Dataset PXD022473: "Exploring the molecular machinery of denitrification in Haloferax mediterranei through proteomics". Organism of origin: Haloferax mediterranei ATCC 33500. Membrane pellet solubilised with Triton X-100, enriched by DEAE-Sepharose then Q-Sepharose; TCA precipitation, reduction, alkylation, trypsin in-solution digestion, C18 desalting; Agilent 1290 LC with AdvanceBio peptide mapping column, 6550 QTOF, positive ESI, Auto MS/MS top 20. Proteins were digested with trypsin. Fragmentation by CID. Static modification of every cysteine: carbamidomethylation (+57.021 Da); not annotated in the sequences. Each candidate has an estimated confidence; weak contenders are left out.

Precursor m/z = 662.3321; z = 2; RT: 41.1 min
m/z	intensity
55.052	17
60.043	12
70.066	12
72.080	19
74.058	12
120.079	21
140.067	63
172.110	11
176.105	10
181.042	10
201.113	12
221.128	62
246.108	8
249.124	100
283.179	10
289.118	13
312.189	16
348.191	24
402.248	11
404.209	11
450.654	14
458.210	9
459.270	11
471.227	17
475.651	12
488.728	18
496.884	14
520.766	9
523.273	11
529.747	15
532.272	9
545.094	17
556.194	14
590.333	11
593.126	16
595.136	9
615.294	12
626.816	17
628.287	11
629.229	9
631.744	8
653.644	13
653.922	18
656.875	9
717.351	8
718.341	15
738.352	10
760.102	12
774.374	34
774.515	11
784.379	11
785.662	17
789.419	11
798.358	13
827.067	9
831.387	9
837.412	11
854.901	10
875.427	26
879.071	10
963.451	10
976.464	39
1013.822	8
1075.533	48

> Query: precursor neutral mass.
1322.650 Da, found by subtracting 1.00728 from the m/z and multiplying the difference by 2.

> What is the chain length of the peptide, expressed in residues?
12 amino acid residues.

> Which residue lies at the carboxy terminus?
R, that is, arginine.

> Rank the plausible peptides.
TFVTTGEEGNLR
Confidence: near certain, 99%

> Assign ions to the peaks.
imm. V 72.080, imm. F 120.079, a2 221.128, b2 249.124, b3 348.191, y3 402.248, y4 459.270, b5-18 532.272, y6 717.351, b7-18 718.341, y7 774.374, y8 875.427, y9 976.464, y10 1075.533